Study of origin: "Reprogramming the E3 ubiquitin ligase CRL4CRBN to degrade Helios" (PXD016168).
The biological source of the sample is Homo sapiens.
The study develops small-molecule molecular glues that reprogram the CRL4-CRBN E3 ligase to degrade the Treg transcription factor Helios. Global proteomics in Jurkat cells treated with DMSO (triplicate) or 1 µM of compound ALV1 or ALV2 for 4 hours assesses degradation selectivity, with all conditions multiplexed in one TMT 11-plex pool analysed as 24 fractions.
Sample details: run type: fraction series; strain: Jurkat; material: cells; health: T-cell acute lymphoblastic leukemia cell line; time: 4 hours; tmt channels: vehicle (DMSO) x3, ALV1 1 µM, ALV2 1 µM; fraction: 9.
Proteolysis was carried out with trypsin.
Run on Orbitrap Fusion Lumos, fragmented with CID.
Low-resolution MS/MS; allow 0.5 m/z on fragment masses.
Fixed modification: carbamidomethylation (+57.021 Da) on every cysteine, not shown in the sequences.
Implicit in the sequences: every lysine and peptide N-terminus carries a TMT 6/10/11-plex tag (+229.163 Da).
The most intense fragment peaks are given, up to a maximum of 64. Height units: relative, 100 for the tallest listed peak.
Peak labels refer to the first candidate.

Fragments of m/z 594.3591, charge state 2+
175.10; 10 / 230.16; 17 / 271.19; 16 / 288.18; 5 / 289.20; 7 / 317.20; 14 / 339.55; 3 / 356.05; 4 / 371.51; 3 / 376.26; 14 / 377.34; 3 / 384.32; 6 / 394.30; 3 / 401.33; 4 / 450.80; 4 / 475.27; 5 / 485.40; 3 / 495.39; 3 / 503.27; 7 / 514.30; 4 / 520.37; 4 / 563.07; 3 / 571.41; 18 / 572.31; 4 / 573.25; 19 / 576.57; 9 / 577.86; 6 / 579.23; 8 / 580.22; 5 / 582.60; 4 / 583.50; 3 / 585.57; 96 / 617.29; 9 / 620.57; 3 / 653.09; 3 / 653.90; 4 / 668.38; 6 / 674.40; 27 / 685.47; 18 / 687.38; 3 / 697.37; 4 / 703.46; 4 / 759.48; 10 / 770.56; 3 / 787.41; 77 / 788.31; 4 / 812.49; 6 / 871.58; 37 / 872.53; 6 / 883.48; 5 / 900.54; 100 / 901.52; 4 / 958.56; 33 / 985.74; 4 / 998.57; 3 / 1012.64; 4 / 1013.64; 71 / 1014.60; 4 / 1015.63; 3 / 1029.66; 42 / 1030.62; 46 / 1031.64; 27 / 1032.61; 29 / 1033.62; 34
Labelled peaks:
y1 175.10
y2 288.18
y3 401.33
y4 514.30
y5 571.41
y6 685.47
y7 871.58
b1 317.20
b2 503.27
b3 617.29
b4 674.40
b5 787.41
b6 900.54
b7 1013.64
y2-NH3 271.19
y3-NH3 384.32
y6-NH3 668.38
b2-H2O 485.40
b6-NH3 883.48
a1 289.20
a2 475.27
a5 759.48
prec-H2O++ 585.57
y5 iso1 572.31
b5 iso1 788.31
b6 iso1 901.52
b7 iso1 1014.60
First choice: SWNGLILR
Chance of being right: 0.99
Mods: only the fixed ones
Precursor mass error: +0.9 ppm
Share of listed intensity explained: 60%
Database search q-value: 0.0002
Protein's organism: Homo sapiens